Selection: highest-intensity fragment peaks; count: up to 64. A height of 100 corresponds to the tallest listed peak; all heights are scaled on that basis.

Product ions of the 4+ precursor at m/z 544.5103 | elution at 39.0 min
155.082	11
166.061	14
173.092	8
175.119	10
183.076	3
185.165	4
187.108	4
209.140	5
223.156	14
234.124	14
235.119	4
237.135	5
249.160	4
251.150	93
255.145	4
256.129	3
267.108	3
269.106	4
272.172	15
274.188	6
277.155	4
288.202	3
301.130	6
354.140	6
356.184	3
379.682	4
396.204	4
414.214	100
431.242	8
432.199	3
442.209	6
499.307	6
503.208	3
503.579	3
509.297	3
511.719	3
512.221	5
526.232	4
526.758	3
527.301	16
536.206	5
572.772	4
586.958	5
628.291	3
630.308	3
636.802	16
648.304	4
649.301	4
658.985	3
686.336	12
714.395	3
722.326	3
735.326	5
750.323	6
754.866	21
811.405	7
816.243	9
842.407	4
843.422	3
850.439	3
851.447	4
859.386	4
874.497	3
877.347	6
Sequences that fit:
1) EASEHIHVQERPC(cam)AVC(cam)PR (confidence 0.99)
Calculated monoisotopic mass: 2174.0109 Da; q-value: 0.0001; From protein: Chorion peroxidase (Bm-pxt, A0A348B065); Observed mass: 2174.012 Da
What each peak is:
- a2, 173.09
- y1, 175.12
- b2-18, 183.08
- y2-17, 255.15
- y2, 272.17
- internal-SEH, 354.14
- y3, 432.20
- y12(3+), 503.58
- b5-18, 536.21
- y9(2+), 572.77
- y14(3+), 586.96
- y10-17(2+), 628.29
- y10(2+), 636.80
- b6-18, 649.30
- y16(3+), 658.99
- y11(2+), 686.34
- y12(2+), 754.87
- y13(2+), 811.41
- y7, 859.39

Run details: Source organism: Bombyx mori. Experimental condition: material: whole animal; time: egg, freshly laid (white); stage: egg. Protease: trypsin. Data were collected with HCD fragmentation on Orbitrap Exploris 480.